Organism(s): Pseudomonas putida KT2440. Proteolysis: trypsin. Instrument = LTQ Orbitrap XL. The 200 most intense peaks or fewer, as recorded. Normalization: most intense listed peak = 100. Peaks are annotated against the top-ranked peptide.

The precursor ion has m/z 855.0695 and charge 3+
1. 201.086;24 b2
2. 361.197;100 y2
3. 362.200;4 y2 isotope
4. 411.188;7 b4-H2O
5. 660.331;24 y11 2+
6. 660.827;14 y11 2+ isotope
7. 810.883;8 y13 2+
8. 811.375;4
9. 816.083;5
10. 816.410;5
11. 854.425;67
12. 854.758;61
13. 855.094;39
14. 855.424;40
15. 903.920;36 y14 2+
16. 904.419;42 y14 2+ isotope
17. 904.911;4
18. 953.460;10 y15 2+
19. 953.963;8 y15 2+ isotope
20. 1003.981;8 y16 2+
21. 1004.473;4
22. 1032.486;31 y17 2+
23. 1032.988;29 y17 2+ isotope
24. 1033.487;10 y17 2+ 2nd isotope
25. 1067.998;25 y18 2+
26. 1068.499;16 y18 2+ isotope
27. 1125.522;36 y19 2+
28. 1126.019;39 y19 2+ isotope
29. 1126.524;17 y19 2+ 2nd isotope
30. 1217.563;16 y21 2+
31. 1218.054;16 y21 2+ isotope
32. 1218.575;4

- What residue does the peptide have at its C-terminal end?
  Arginine (R).

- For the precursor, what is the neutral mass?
  Neutral mass: 2562.187 Da; formula: (m/z − 1.00728) × 3.

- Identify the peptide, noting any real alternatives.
  EAIDAGTVWWDGELFSGRPDWR
Match confidence: 0.99
Alternative assignments: none

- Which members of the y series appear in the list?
  y2, y11, y13, y14, y15, y16, y17, y18, y19 and y21.